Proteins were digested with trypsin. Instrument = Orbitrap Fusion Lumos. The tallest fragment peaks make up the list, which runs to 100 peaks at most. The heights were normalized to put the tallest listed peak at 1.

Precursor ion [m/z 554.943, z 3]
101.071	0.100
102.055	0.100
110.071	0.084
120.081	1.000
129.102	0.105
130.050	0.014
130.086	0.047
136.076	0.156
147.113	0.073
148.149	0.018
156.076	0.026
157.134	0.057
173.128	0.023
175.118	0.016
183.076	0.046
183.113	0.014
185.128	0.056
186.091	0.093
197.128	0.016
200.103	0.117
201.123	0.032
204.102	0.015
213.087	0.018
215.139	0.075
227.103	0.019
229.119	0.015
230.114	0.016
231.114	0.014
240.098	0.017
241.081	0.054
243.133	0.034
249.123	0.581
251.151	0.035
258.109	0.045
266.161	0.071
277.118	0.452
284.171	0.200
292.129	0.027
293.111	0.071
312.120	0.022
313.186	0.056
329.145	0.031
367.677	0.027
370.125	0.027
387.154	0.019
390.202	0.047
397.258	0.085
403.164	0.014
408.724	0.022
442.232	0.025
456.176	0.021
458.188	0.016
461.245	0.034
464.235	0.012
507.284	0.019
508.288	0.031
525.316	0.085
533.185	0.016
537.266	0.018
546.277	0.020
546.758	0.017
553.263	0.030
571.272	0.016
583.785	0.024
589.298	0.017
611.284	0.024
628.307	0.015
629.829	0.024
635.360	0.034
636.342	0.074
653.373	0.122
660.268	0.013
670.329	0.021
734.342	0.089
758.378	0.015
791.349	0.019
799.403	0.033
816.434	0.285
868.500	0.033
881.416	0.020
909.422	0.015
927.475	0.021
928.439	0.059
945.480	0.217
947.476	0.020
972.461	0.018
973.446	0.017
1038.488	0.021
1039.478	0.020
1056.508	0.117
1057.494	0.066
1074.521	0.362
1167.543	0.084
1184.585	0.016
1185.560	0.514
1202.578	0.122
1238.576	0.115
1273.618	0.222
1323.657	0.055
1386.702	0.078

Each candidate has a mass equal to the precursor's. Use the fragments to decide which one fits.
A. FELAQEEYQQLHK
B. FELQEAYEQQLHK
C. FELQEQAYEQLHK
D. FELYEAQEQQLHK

FELAQEEYQQLHK (A). Number of matched b and y ions: 17 for A, 12 for B, 9 for C and 12 for D.

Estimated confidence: confident
Ion assignments: 147.113 [y1], 284.171 [y2], 397.258 [y3], 525.316 [y4], 653.373 [y5], 816.434 [y6], 408.724 [y6++], 945.480 [y7], 1074.521 [y8], 1202.578 [y9], 1273.618 [y10], 1386.702 [y11], 758.378 [y12++], 277.118 [b2], 390.202 [b3], 461.245 [b4], 589.298 [b5], 129.102 [y1-H2O], 130.086 [y1-NH3], 266.161 [y2-H2O], 508.288 [y4-NH3], 636.342 [y5-NH3], 799.403 [y6-NH3], 927.475 [y7-H2O], 464.235 [y7-H2O++], 1056.508 [y8-H2O], 1057.494 [y8-NH3], 1185.560 [y9-NH3], 628.307 [y10-H2O++], 249.123 [a2], 157.134 [LA-CO internal], 185.128 [LA internal], 200.103 [AQ internal], 215.139 [EL-CO internal], 230.114 [QE-CO internal], 240.098 [QE-H2O internal], 243.133 [EL internal], 251.151 [LH internal], 258.109 [QE internal], 292.129 [YQ internal], 293.111 [EY internal], 313.186 [LAQ internal], 329.145 [AQE internal], 387.154 [QEE internal], 442.232 [ELAQ internal], 458.188 [AQEE internal], 101.071 [Imm-Q], 102.055 [Imm-E], 110.071 [Imm-H], 120.081 [Imm-F], 136.076 [Imm-Y]